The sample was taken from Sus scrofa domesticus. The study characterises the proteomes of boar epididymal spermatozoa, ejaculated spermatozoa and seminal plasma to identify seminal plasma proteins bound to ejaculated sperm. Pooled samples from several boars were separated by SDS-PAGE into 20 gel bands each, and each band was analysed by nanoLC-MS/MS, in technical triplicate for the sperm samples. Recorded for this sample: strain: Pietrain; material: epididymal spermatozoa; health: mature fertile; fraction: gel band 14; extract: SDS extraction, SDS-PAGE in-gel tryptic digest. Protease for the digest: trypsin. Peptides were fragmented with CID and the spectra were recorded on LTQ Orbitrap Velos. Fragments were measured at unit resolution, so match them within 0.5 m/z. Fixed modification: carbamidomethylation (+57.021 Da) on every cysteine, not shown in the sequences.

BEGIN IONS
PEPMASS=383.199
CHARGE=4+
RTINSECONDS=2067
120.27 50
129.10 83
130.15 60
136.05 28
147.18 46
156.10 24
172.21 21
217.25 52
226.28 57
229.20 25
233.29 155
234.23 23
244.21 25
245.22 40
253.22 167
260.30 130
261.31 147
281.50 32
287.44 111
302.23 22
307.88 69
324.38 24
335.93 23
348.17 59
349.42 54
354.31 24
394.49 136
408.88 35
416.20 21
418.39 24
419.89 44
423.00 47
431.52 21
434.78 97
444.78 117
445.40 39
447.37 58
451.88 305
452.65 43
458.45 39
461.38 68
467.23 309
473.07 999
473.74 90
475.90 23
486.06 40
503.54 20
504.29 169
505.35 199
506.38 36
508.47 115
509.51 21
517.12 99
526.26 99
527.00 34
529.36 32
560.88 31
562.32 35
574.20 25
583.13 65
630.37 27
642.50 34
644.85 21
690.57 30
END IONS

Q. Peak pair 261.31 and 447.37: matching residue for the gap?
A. The gap is 186.06, which matches tryptophan (W), residue mass 186.08.

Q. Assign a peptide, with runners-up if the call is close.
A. IDHLYTPKDWNK
P(correct): 99%

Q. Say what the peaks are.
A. 129.10 -> y1-H2O | 136.05 -> imm. Y | 147.18 -> y1 | 229.20 -> b2 | 261.31 -> y2 | 394.49 -> y6++ | 434.78 -> y10+++ | 444.78 -> y7++ | 447.37 -> y3 | 473.07 -> y11+++ | 526.26 -> y8++ | 562.32 -> y4